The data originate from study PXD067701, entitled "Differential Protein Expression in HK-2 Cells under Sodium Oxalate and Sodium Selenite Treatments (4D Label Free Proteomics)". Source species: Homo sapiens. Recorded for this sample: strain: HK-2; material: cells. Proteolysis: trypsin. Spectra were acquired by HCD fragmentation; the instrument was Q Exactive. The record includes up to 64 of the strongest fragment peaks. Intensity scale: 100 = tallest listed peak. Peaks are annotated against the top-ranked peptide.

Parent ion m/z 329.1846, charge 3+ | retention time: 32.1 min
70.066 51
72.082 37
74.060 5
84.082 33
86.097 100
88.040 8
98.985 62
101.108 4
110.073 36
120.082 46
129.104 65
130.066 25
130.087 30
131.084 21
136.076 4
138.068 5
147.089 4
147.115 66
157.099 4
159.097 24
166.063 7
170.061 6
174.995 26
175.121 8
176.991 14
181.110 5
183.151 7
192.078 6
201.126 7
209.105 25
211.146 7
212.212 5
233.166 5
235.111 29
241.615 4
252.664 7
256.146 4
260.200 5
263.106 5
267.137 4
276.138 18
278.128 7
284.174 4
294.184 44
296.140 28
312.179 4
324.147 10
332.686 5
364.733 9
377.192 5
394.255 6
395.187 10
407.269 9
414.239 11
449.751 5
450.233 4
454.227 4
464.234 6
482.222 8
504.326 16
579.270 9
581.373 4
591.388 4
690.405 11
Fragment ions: 70.066 [imm. P]; 74.060 [y1^2]; 84.082 [imm. K-NH3]; 86.097 [imm. L/I]; 101.108 [imm. K]; 110.073 [imm. H]; 120.082 [imm. F]; 129.104 [y1-H2O]; 130.087 [y1-NH3]; 131.084 [a2]; 147.115 [y1]; 181.110 [int(AH-CO)]; 183.151 [int(PI-CO)]; 209.105 [int(AH)]; 211.146 [int(PI)]; 241.615 [b4^2]; 252.664 [y4^2]; 278.128 [b3-H2O]; 294.184 [y2]; 296.140 [b3]; 324.147 [int(HW)]; 395.187 [int(AHW)]; 407.269 [y3]; 414.239 [y6^2]; 449.751 [y7^2]; 454.227 [a4]; 482.222 [b4]; 504.326 [y4]; 579.270 [b5]; 690.405 [y5]
Proposed peptides: {"SAHWPIFK": "99%"}
Modified residues: none
Molecular formula: C49H68N12O10
Error: +14.0 ppm
Bonds covered: 7 of 7
From protein: Eukaryotic translation initiation factor 3 subunit B (EIF3B, P55884)
Position in protein: 423-430
Taxon: Homo sapiens
Specificity: one end was not made by the enzyme
Order not fixed by the main ion series: none